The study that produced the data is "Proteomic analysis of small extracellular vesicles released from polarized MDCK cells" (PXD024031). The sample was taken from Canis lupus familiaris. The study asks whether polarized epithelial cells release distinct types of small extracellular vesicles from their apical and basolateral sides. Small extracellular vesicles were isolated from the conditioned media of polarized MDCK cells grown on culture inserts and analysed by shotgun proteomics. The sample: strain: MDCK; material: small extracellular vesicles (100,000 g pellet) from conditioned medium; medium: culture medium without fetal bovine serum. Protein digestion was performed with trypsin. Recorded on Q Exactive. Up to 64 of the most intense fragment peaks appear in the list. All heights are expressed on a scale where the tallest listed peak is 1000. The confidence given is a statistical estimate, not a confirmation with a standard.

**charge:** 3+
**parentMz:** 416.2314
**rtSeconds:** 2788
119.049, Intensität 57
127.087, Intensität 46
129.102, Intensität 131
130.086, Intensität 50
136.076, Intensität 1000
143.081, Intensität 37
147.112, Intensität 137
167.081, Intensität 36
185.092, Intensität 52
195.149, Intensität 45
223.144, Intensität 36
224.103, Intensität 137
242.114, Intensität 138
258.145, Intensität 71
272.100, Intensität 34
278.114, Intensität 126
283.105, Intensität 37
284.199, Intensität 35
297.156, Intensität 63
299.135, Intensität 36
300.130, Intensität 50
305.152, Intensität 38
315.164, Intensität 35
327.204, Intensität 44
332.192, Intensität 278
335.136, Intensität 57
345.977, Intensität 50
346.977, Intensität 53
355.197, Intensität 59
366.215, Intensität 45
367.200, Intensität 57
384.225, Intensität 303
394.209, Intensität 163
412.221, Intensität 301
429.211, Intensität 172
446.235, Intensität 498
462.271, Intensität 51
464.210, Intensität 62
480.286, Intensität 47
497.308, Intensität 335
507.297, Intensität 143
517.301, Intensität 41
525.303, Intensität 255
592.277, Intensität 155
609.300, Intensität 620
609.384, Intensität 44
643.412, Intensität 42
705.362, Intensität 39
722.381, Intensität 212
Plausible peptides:
  GPSGLLLYNGQK (prob. 99%)
Modifications: none
Elemental formula: C56H91N15O17
Mass error: +0.5 ppm
Bonds covered: 8 of 11
Order taken from the database: G1-S3, G10-Q11
Peaks accounted for: a2+ = 127.087 | y1-H2O+ = 129.102 | y1-NH3+ = 130.086 | imm. Y = 136.076 | y1+ = 147.112 | internal PS-H2O = 167.081 | internal PS = 185.092 | b3-H2O+ = 224.103 | b3+ = 242.114 | y2-NH3+ = 258.145 | internal YN = 278.114 | internal GLL = 284.199 | b4+ = 299.135 | internal NGQ = 300.130 | y5++ = 305.152 | y3-NH3+ = 315.164 | y3+ = 332.192 | internal YNG = 335.136 | internal PSGL = 355.197 | a5+ = 384.225 | b5-H2O+ = 394.209 | b5+ = 412.221 | y4-NH3+ = 429.211 | y4+ = 446.235 | a6+ = 497.308 | b6-H2O+ = 507.297 | b6+ = 525.303 | y5-NH3+ = 592.277 | y5+ = 609.300 | y6-NH3+ = 705.362 | y6+ = 722.381